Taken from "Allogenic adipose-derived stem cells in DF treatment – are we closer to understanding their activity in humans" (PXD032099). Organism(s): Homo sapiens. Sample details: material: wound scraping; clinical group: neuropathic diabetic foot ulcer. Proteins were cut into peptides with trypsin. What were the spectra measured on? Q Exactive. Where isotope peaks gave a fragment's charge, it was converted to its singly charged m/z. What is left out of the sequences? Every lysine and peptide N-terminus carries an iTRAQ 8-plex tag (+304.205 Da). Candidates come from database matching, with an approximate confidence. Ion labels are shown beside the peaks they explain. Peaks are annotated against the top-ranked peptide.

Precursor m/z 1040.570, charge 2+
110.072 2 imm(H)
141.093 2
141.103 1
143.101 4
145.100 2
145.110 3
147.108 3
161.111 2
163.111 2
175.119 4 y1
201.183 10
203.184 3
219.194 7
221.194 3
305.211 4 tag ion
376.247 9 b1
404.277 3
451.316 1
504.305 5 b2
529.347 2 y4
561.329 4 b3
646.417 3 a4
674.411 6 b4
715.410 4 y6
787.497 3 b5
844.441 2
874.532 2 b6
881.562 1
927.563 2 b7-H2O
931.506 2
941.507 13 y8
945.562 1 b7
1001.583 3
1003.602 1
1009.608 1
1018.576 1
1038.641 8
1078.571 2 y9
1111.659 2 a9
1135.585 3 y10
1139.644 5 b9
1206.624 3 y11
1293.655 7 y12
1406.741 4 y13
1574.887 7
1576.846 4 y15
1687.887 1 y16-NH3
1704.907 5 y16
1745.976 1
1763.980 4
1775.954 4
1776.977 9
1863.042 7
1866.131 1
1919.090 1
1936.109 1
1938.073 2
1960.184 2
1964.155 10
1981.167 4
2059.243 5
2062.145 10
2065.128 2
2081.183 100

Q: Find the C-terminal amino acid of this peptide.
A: It is arginine (R).

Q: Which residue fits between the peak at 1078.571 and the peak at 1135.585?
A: The gap comes to 57.014. The residue that fits is glycine (G), residue mass 57.021.

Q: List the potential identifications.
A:
  AQGLLSAGHPEGEQIIR	firm, 99%

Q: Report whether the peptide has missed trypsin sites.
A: No.